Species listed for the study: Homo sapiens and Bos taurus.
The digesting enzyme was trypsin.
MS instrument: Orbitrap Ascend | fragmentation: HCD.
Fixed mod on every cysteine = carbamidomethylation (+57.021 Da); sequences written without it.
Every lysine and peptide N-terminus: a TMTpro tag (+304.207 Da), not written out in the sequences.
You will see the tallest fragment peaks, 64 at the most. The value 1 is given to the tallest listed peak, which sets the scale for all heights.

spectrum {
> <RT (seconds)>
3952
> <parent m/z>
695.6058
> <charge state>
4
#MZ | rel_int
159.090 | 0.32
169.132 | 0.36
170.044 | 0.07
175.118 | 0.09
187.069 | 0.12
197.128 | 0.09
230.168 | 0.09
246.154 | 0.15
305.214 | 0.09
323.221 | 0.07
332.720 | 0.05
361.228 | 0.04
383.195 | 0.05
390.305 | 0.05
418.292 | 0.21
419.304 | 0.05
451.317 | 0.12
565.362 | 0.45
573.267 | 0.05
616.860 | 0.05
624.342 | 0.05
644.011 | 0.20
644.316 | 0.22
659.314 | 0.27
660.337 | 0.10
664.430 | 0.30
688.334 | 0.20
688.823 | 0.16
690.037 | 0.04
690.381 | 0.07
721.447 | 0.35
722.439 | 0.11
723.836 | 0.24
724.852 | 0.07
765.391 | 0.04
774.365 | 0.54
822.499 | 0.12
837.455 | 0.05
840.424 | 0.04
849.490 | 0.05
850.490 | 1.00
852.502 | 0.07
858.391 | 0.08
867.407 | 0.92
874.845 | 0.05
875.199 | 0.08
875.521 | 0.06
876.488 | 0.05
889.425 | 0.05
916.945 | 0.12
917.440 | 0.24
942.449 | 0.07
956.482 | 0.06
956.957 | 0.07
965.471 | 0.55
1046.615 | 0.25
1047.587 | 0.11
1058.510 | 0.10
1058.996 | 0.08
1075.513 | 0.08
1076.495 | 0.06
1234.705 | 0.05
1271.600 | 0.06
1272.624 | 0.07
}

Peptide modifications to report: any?
Nope.

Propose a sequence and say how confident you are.
LFVGEPVWTAYNRPADHFEAR
Confidence: 99%

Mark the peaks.
175.118 y1; 246.154 y2; 659.314 y5; 774.365 y6; 942.449 y8; 688.334 y11^2; 723.836 y12^2; 867.407 y14^2; 916.945 y15^2; 965.471 y16^2; 1058.510 y18^2; 418.292 b1; 565.362 b2; 664.430 b3; 721.447 b4; 850.490 b5; 1046.615 b7; 858.391 y14-H2O^2; 956.482 y16-H2O^2; 956.957 y16-NH3^2; 390.305 a1; 822.499 a5; 169.132 int(PV-CO); 187.069 int(GE); 197.128 int(PV); 159.090 immonium W; 305.214 cleaved tag; 917.440 y15^2+i

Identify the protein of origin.
Acireductone dioxygenase (ADI1, Q9BV57, Homo sapiens), residues 148 to 168.

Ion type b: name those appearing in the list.
b1, b2, b3, b4, b5 and b7.

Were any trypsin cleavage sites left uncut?
None were missed.